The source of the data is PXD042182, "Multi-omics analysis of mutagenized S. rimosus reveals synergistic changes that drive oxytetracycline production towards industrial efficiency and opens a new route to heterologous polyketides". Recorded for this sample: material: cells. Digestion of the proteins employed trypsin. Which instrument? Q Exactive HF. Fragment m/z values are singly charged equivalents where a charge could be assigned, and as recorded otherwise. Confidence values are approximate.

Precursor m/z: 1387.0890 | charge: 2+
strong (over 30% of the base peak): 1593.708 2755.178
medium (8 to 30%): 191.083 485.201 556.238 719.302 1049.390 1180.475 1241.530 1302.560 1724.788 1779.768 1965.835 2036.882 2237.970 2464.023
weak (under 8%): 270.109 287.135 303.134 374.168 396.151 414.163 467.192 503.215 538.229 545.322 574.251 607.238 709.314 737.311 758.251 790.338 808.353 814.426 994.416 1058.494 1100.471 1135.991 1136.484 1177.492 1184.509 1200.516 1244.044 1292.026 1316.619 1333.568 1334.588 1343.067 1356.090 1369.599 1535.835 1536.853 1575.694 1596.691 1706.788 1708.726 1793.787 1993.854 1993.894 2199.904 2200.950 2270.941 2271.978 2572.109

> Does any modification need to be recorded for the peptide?
None.

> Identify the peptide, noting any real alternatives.
EASSGAAYAGEADPYRKPGDEDEDTTA (0.99)

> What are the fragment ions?
b3-18 270.109
SGAA internal 287.135
b5-18 414.163
b6-18 485.201
b6 503.215
PYRK internal 545.322
b7-18 556.238
b7 574.251
a8 709.314
b8-18 719.302
b8 737.311
b9-18 790.338
b9 808.353
b11 994.416
y10 1049.390
y20(2+) 1100.471
y21(2+) 1135.991
y21(2+) M+1 1136.484
y11 1177.492
b13 1180.475
b24(2+) 1241.530
b25(2+) 1292.026
y12 1333.568
y14-18 1575.694
y14 1593.708
b16 1596.691
b17-18 1706.788
y15 1708.726
b17 1724.788
y16 1779.768
y18 1965.835
b20 1993.894
y19 2036.882
y20 2199.904
b22 2237.970
y21 2270.941
b24-18 2464.023

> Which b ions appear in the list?
b6, b7, b8, b9, b11, b13, b16, b17, b20, b22, b24 and b25.

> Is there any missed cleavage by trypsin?
Total missed: 1 (after R16).